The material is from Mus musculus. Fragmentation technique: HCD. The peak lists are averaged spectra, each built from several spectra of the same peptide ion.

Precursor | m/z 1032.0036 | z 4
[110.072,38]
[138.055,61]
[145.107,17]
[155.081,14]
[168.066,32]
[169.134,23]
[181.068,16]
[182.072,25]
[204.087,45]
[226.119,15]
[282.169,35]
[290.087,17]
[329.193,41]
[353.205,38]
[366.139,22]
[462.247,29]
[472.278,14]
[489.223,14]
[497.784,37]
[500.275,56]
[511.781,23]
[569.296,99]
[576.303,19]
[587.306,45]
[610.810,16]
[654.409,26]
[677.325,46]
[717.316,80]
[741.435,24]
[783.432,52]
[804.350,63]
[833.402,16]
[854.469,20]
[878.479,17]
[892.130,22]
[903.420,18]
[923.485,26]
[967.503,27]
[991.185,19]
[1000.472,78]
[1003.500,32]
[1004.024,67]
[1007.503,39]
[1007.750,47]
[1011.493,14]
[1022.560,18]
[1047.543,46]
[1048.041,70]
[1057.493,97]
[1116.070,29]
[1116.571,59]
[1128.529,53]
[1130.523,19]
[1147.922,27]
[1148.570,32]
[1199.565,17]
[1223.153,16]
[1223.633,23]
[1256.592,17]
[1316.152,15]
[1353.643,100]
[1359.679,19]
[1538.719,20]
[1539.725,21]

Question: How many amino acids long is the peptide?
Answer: Residue count: 38.

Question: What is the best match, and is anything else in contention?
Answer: (+144.10)-HAFSPVAS(+79.97)VESASGETLHSPK(+144.10)VGQPGAAGPVSPMC(+57.02)PGR
Match probability: 98%

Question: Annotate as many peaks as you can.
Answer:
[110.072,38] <immonium H>
[138.055,61] <n/a>
[145.107,17] <whole tag>
[155.081,14] <int PG>
[168.066,32] <n/a>
[169.134,23] <n/a>
[181.068,16] <n/a>
[182.072,25] <n/a>
[204.087,45] <n/a>
[226.119,15] <int QP>
[282.169,35] <b1>
[290.087,17] <n/a>
[329.193,41] <y3>
[353.205,38] <b2>
[366.139,22] <n/a>
[462.247,29] <b8-98^2>
[472.278,14] <a3>
[489.223,14] <y4>
[497.784,37] <n/a>
[500.275,56] <b3>
[511.781,23] <b9-98^2>
[569.296,99] <b4-18>
[576.303,19] <b10-98^2>
[587.306,45] <b4>
[610.810,16] <n/a>
[654.409,26] <int PK(+144.10)VGQ>
[677.325,46] <y14^2>
[717.316,80] <y6>
[741.435,24] <n/a>
[783.432,52] <b6>
[804.350,63] <y7>
[833.402,16] <n/a>
[854.469,20] <b7>
[878.479,17] <n/a>
[892.130,22] <n/a>
[903.420,18] <y8>
[923.485,26] <b8-98>
[967.503,27] <n/a>
[991.185,19] <n/a>
[1000.472,78] <y9>
[1003.500,32] <n/a>
[1004.024,67] <y19^2>
[1007.503,39] <p-98^4>
[1007.750,47] <p-98^4 M+1>
[1011.493,14] <n/a>
[1022.560,18] <b9-98>
[1047.543,46] <y20^2>
[1048.041,70] <y20^2 M+1>
[1057.493,97] <y10>
[1116.070,29] <y21^2>
[1116.571,59] <y21^2 M+1>
[1128.529,53] <y11>
[1130.523,19] <n/a>
[1147.922,27] <n/a>
[1148.570,32] <n/a>
[1199.565,17] <y12>
[1223.153,16] <n/a>
[1223.633,23] <n/a>
[1256.592,17] <y13>
[1316.152,15] <n/a>
[1353.643,100] <y14>
[1359.679,19] <y26^2>
[1538.719,20] <y16>
[1539.725,21] <y16 M+1>

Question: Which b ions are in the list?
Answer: b1, b2, b3, b4, b6 and b7.